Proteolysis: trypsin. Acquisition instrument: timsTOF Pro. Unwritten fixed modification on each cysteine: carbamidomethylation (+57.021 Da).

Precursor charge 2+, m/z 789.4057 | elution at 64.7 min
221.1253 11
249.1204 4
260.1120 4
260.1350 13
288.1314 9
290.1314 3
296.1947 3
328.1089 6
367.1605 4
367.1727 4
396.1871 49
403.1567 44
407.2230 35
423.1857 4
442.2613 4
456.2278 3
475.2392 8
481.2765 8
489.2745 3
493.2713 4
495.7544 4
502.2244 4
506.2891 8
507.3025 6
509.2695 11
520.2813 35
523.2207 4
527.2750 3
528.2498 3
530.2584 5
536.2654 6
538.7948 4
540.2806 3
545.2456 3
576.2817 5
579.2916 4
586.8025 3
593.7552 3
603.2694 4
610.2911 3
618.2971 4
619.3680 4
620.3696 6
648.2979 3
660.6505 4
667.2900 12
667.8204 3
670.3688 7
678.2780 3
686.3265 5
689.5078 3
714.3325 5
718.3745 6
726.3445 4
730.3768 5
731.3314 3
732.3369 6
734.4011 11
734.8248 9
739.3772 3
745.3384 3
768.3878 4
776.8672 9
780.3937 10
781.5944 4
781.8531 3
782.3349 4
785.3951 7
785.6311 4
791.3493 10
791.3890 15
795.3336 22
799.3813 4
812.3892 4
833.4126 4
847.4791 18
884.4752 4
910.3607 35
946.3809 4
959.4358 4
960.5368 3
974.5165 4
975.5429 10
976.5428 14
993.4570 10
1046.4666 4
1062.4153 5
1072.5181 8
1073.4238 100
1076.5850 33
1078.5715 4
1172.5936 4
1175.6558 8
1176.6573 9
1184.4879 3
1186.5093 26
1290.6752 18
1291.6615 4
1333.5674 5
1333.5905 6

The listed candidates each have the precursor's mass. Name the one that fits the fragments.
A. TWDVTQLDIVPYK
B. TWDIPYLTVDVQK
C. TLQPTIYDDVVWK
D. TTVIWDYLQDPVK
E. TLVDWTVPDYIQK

Option: A; peptide: TWDVTQLDIVPYK.

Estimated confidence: 99%
Annotated peaks:
y3	407.2230
y4	506.2891
y5	619.3680
y6	734.4011
y7	847.4791
y8	975.5429
y9	1076.5850
y9^2	538.7948
y10	1175.6558
y11	1290.6752
b2	288.1314
b3	403.1567
b4	502.2244
b5	603.2694
b6	731.3314
b8	959.4358
b9	1072.5181
y12-NH3^2	730.3768
a2	260.1350
precursor-H2O^2	780.3937
int VTQL	442.2613
y10 M+1	1176.6573